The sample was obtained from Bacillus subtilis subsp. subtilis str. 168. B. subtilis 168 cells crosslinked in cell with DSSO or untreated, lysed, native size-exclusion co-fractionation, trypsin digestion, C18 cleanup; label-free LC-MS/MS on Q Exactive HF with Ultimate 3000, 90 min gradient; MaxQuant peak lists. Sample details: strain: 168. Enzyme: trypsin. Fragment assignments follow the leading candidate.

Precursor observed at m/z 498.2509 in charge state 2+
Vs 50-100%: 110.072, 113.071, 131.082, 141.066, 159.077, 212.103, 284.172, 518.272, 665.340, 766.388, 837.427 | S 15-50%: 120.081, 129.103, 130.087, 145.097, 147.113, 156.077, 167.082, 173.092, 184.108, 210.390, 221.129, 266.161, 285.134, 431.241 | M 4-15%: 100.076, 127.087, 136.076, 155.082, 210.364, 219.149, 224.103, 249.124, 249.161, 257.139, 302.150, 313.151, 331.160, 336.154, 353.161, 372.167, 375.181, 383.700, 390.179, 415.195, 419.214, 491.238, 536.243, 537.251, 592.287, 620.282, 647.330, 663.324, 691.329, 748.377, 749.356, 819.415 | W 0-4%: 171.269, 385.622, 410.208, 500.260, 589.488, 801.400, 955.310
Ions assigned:
- y1, 147.113
- y2, 284.172
- y3, 431.241
- y4, 518.272
- y5, 665.340
- y6, 766.388
- y6^2, 383.700
- y7, 837.427
- y7^2, 419.214
- b2, 159.077
- b4, 331.160
- y1-H2O, 129.103
- y1-NH3, 130.087
- y2-H2O, 266.161
- y4-H2O, 500.260
- y5-H2O, 647.330
- y6-H2O, 748.377
- y6-NH3, 749.356
- y6-NH3^2, 375.181
- y7-H2O, 819.415
- y7-H2O^2, 410.208
- b2-H2O, 141.066
- b3-H2O, 212.103
- b4-H2O, 313.151
- a2, 131.082
- internal-TA-CO, 145.097
- internal-TA-H2O, 155.082
- internal-TA, 173.092
- internal-TF-CO, 221.129
- internal-TF, 249.124
- internal-FH-CO, 257.139
- internal-FH, 285.134
- internal-TFS, 336.154
- internal-SFH, 372.167
- H immonium, 110.072
- F immonium, 120.081
Proposed sequence: GTATFSFHK (99%)
Mods: none
Molecular formula: C46H66N12O13
Calculated monoisotopic mass: 994.4872 Da
Precursor mass error: +0.0 ppm
Matched intensity: 81%
Bonds covered: 7 of 8
Source protein: Sucrose-6-phosphate hydrolase (sacA, P07819)
Protein positions: 390-398
Organism: Bacillus subtilis
Order not shown by the fragments: G1-T2